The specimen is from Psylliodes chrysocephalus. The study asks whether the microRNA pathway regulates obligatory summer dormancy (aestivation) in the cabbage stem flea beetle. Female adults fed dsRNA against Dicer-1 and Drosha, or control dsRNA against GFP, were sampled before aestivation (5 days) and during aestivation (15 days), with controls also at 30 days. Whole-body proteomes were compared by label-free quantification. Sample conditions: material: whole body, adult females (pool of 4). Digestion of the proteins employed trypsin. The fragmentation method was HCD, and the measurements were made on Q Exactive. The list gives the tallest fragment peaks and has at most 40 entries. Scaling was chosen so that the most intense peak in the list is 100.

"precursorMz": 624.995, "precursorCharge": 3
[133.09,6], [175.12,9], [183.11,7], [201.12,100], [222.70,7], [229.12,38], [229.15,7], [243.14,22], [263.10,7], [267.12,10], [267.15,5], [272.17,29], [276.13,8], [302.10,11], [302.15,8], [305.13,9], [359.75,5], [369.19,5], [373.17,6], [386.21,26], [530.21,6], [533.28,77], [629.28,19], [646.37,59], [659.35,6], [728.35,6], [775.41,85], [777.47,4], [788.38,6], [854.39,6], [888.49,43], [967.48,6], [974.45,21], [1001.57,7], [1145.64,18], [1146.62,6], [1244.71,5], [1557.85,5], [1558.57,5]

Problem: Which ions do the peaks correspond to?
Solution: y_1 +R at 175.12 | y_2 +P at 272.17 | y_3 +N at 386.21 | y_4 +F at 533.28 | y_5 +L at 646.37 | y_6 +E at 775.41 | y_7 +L at 888.49 | y_8 +I at 1001.57 | y_10 +GS at 1145.64 | y_11 +V at 1244.71 | b_2 +DL at 229.12 | b_5 +ADD at 530.21 | b_6 +V at 629.28 | b_7 +V at 728.35 | y_3-17 at 369.19 | b_9-18 at 854.39 | b_10-18 at 967.48 | a_2 at 201.12 | int. LE at 243.14 | int. ADD at 302.10

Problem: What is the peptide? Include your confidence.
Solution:
1) DLADDVVGSILELFNPR (firm, 99%)

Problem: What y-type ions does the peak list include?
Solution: y1, y2, y3, y4, y5, y6, y7, y8, y10 and y11.

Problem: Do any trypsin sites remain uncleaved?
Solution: Missed sites: 0.

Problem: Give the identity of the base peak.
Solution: Identity of m/z 201.12: a_2 - the first 2 residues (DL), charge 1+, minus CO.

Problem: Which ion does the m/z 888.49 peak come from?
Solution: m/z 888.49 is labelled y_7, which refers to the last 7 residues (LELFNPR), charge 1+.